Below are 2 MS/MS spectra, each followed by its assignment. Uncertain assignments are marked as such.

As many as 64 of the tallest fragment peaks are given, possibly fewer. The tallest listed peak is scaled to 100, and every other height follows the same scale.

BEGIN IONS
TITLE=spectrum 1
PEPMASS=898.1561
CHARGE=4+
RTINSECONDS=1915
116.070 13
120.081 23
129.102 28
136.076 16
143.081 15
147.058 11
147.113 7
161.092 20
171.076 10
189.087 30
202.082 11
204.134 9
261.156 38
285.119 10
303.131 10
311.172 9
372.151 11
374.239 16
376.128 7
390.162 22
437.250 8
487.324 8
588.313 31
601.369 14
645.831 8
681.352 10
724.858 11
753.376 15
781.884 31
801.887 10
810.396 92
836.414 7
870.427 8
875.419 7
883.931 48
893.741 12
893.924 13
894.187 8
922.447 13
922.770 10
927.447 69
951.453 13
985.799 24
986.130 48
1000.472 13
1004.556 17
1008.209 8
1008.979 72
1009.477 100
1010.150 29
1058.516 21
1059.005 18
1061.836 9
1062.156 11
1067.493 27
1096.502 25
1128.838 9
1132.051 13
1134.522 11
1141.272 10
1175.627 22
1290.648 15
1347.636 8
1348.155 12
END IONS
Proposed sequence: STNSC(+71.04)ACSASTDKFVYSFGGGSADGNGSMKNLLGGK, probability 70%
Identified fragments:
m/z 1009.477: y31(3+)
m/z 810.396: y18(2+)
m/z 1008.979: y21(2+)
m/z 927.447: y20(2+)
m/z 986.130: y30(3+) 13C
m/z 883.931: y19(2+)
m/z 261.156: y3
m/z 781.884: y17(2+)
m/z 588.313: y12(2+)
m/z 189.087: b2
m/z 129.102: y1-H2O
m/z 1067.493: y32(3+)
m/z 1096.502: y33(3+)
m/z 985.799: y30(3+)
m/z 120.081: F immonium
m/z 390.162: b4
m/z 1175.627: y12
m/z 1058.516: y22(2+)
m/z 161.092: a2
m/z 1004.556: y10
m/z 374.239: y4
m/z 136.076: Y immonium
m/z 753.376: y16(2+)
m/z 1290.648: y13
m/z 601.369: y6
m/z 922.447: y28(3+)
m/z 1132.051: y23(2+)
m/z 1000.472: y21-NH3(2+)
m/z 951.453: y29(3+)
m/z 372.151: b4-H2O
m/z 724.858: y15(2+)
m/z 202.082: int. NS
m/z 1134.522: y34(3+)
m/z 285.119: b3-H2O
m/z 303.131: b3
m/z 171.076: b2-H2O
m/z 801.887: y18-NH3(2+)
m/z 681.352: y14(2+)
m/z 204.134: y2
m/z 645.831: y13(2+)
m/z 1347.636: y27(2+)
m/z 487.324: y5
m/z 875.419: y19-NH3(2+)
m/z 376.128: int. NSC(+71.04)
m/z 147.113: y1

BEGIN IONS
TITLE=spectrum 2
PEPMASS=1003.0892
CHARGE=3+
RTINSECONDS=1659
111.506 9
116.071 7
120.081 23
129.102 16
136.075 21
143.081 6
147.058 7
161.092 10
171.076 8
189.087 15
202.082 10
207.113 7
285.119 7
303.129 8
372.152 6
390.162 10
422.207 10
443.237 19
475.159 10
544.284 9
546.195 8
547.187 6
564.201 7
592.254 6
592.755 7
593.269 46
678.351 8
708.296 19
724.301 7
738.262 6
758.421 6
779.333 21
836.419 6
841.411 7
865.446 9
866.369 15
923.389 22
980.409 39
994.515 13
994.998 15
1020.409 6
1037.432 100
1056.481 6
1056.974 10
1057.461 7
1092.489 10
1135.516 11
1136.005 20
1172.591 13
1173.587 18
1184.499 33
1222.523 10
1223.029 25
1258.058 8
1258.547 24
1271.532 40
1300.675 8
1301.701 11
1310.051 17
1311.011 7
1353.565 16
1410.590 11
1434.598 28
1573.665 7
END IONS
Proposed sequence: STNSCAC(+71.04)SASTDKFVYSFGGGSADGNGSMK, probability 90%
Identified fragments:
m/z 1037.432: y12
m/z 593.269: y6
m/z 1271.532: y14
m/z 980.409: y11
m/z 1184.499: y13
m/z 1434.598: y15
m/z 1223.029: y24(2+) 13C
m/z 120.081: F immonium
m/z 923.389: y10
m/z 136.075: Y immonium
m/z 779.333: y8
m/z 708.296: y7
m/z 129.102: y1-H2O
m/z 866.369: y9
m/z 189.087: b2
m/z 1135.516: y23(2+)
m/z 161.092: a2
m/z 1056.974: y21(2+) 13C
m/z 475.159: b5-H2O
m/z 1222.523: y24(2+)
m/z 422.207: y4
m/z 202.082: int. NS
m/z 390.162: b4
m/z 303.129: b3
m/z 171.076: b2-H2O
m/z 1258.058: y25(2+)
m/z 546.195: b6-H2O
m/z 285.119: b3-H2O
m/z 592.755: y13(2+)
m/z 564.201: b6
m/z 1573.665: b15
m/z 1020.409: y12-NH3
m/z 372.152: b4-H2O
m/z 547.187: b6-NH3
m/z 1056.481: y21(2+)
m/z 738.262: b7

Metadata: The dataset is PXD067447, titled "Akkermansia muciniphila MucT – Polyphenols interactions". Organism(s): Akkermansia muciniphila ATCC BAA-835. Sample details: strain: MucT (ATCC BAA-835); material: cells; medium: basal medium; treatment: vehicle control; time: 12 h. Cleaved with trypsin. Run on Orbitrap Exploris 480, fragmented with HCD.